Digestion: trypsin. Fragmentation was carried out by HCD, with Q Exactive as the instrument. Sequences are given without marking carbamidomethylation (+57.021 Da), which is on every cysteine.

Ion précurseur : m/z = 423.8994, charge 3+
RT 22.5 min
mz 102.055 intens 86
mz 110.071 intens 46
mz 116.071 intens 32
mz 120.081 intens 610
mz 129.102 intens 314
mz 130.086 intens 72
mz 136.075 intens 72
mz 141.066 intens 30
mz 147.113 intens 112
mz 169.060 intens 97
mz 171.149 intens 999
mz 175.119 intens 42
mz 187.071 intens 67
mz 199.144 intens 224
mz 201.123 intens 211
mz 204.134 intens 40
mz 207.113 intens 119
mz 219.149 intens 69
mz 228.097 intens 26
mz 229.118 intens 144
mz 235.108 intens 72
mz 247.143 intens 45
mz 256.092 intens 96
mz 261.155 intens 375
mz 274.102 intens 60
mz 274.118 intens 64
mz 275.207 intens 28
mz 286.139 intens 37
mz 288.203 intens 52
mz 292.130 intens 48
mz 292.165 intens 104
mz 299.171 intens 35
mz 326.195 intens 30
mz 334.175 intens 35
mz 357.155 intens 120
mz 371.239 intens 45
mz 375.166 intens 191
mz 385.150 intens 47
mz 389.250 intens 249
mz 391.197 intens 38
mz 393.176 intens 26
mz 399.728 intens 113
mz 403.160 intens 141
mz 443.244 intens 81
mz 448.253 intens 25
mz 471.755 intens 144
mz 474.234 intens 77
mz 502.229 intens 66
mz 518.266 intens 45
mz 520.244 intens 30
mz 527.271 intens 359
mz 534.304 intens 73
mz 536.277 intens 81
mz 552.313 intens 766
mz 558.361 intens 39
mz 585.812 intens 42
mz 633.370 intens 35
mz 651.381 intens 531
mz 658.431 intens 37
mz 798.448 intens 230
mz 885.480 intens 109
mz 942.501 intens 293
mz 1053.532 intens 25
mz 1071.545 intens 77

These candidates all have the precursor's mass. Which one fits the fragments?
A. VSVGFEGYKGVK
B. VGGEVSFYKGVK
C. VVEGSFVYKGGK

C, i.e. VVEGSFVYKGGK.

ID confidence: 99%
Annotation:
102.055 → imm. E
120.081 → imm. F
129.102 → y1-18
130.086 → y1-17
136.075 → imm. Y
147.113 → y1
169.060 → int(EG-18)
171.149 → a2
187.071 → int(EG)
199.144 → b2
201.123 → int(VE-28)
204.134 → y2
207.113 → int(SF-28)
219.149 → int(FV-28)
229.118 → int(VE)
235.108 → int(SF)
247.143 → int(FV)
256.092 → int(EGS-18)
261.155 → y3
274.102 → int(EGS)
274.118 → int(GSF-18)
286.139 → int(VEG)
292.130 → int(GSF)
292.165 → int(YK)
326.195 → y6(2+)
334.175 → int(SFV)
371.239 → y4-18
389.250 → y4
391.197 → int(GSFV)
399.728 → y7(2+)
443.244 → y8(2+)
448.253 → int(VYKG)
471.755 → y9(2+)
527.271 → y10-18(2+)
536.277 → y10(2+)
552.313 → y5
585.812 → y11(2+)
651.381 → y6
798.448 → y7
885.480 → y8
942.501 → y9
1053.532 → y10-18
1071.545 → y10